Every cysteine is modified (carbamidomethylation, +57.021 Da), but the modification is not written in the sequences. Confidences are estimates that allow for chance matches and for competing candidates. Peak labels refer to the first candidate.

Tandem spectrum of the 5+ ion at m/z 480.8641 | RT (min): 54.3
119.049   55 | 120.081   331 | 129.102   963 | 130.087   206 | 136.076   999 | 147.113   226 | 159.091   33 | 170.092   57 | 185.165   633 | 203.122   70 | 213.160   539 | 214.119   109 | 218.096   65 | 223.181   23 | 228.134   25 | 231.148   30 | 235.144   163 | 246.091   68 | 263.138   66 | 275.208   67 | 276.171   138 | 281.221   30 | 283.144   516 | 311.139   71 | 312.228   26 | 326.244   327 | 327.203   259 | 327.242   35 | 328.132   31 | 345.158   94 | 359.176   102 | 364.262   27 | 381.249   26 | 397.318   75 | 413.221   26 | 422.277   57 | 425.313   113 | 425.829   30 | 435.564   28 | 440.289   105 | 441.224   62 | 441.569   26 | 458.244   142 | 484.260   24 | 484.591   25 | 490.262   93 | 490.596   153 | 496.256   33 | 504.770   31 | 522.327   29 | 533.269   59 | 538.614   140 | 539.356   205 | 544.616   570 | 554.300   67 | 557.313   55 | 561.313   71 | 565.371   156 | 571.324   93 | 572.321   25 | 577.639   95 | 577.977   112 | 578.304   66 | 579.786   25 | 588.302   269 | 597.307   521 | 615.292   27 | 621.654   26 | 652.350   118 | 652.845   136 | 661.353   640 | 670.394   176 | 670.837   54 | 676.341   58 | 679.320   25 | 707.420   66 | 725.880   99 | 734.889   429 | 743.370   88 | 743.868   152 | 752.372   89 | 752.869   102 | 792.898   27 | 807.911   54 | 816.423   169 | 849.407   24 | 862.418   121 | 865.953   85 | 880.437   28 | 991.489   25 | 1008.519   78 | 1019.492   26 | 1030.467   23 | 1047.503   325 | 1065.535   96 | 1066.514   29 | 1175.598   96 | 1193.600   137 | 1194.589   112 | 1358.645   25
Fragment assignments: y1 +K at 147.113 | y2 +K at 275.208 | y3 +F at 422.277 | y5 +RE at 707.420 | y7 +WD at 1008.519 | y7^2+ at 504.770 | y9 +GQ at 1193.600 | y9^2+ at 597.307 | y10^2+ +K at 661.353 | y11^2+ +F at 734.889 | y11^3+ at 490.262 | y12^2+ +Y at 816.423 | y12^3+ at 544.616 | y13^2+ +V at 865.953 | y13^3+ at 577.639 | y18^5+ at 458.244 | b2 +LV at 213.160 | b3 +L at 326.244 | b4 +V at 425.313 | b5 +N at 539.356 | b6 +M at 670.394 | y1-H2O at 129.102 | y1-NH3 at 130.087 | y7-NH3^2+ at 496.256 | y9-H2O at 1175.598 | y9-H2O^2+ at 588.302 | y10-H2O^2+ at 652.350 | y10-NH3^2+ at 652.845 | y11-H2O^2+ at 725.880 | y12-NH3^2+ at 807.911 | b5-NH3 at 522.327 | a2 at 185.165 | a4 at 397.318 | internal VN at 214.119 | internal NM-CO at 218.096 | internal VY-CO at 235.144 | internal NM at 246.091 | internal VY at 263.138 | internal FK at 276.171 | internal YF-CO at 283.144 | internal YF at 311.139 | internal VLV at 312.228 | internal LVN at 327.203 | internal VNM at 345.158 | internal REFK at 561.313 | Imm-F at 120.081 | Imm-Y at 136.076 | Imm-W at 159.091 | y11^3+ M+1 at 490.596 | y13^3+ M+1 at 577.977
Suggested sequence: LVLVNMVYFKGQWDREFKK, firm, 99%
Mass error: +0.7 ppm
Matched intensity: 78%
Backbone bonds with an ion: 15 of 18
Taxon: Homo sapiens
Neutral mass: 2399.284 Da
Residues whose order the peaks leave open: G11-Q12, W13-D14, R15-E16

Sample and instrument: Species of origin: Homo sapiens. Cleaved with trypsin. Frag. method: HCD.